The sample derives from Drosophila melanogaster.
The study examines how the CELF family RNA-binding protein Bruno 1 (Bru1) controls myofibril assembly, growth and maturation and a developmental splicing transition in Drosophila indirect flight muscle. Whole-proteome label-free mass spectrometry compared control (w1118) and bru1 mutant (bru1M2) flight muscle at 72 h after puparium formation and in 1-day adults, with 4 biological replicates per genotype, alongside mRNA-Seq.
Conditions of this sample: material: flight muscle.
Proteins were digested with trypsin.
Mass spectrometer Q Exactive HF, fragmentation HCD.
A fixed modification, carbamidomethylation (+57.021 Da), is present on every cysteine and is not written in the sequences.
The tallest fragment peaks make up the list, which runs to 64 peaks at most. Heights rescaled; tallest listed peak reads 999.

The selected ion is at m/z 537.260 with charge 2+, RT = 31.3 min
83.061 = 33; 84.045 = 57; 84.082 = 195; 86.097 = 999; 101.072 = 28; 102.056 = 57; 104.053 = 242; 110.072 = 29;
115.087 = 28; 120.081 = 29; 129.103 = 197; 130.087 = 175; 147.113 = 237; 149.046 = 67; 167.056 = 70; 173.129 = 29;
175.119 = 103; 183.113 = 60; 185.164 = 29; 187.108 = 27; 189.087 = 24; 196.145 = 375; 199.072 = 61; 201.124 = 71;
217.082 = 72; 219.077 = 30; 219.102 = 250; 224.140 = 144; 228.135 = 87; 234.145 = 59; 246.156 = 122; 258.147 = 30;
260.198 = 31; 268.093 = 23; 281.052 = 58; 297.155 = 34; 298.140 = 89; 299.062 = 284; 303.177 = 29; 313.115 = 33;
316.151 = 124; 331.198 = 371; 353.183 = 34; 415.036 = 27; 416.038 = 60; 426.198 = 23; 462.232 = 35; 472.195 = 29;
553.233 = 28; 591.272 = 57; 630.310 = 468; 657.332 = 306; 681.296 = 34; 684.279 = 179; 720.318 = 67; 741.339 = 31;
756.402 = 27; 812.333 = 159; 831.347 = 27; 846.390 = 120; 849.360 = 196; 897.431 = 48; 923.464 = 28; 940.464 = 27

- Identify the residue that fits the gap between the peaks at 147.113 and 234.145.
  The residue matching the gap of 87.032 is serine (S), residue mass 87.032.

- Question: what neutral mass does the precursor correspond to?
  Computed: 1072.505 Da. Method: (m/z − 1.00728) × 2.

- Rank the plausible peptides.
  GGLSEPSDPSK - high, 99%

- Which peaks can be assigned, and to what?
  imm. E-18 84.045, imm. K-17 84.082, imm. L/I 86.097, imm. E 102.056, y1-18 129.103, y1-17 130.087, y1 147.113, b3 228.135, y2 234.145, GLS internal 258.147, b4-18 297.155, y3 331.198, b5-18 426.198, y6 630.310, y7-18 741.339, y8 846.390